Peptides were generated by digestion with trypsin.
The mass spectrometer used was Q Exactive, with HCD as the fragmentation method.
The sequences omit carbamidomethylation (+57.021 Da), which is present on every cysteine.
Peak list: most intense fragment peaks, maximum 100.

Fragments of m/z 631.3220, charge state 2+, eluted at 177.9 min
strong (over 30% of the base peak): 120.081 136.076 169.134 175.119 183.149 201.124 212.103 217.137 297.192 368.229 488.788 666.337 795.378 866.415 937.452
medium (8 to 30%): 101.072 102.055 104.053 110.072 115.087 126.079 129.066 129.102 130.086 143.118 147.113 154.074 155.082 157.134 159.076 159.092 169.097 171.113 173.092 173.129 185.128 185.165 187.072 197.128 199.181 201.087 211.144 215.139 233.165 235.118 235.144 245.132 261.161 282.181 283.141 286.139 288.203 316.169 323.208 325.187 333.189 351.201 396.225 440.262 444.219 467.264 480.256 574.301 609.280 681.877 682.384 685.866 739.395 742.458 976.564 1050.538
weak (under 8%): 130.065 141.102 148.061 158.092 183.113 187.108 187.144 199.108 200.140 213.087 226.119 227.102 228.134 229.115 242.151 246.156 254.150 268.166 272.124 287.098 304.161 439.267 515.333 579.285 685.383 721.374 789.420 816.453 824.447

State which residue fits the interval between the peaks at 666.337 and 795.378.
Difference 129.041, in line with glutamate (E) (residue mass 129.043).

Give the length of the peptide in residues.
The peptide is 12 residues long.

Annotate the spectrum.
175.119: y1, 246.156: y2, 333.189: y3, 480.256: y4, 666.337: y5, 795.378: y6, 866.415: y7, 937.452: y8, 1050.538: y9, 574.301: y10^2, 212.103: b3, 325.187: b4, 396.225: b5, 467.264: b6, 158.092: y1-NH3, 297.192: a4, 368.229: a5, 439.267: a6, 268.166: internal GPL, 272.124: internal AAE, 282.181: internal PLA, 102.055: imm E, 120.081: imm F, 159.092: imm W

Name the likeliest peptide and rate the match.
GGPLAAEWFSAR
Est. probability: 99%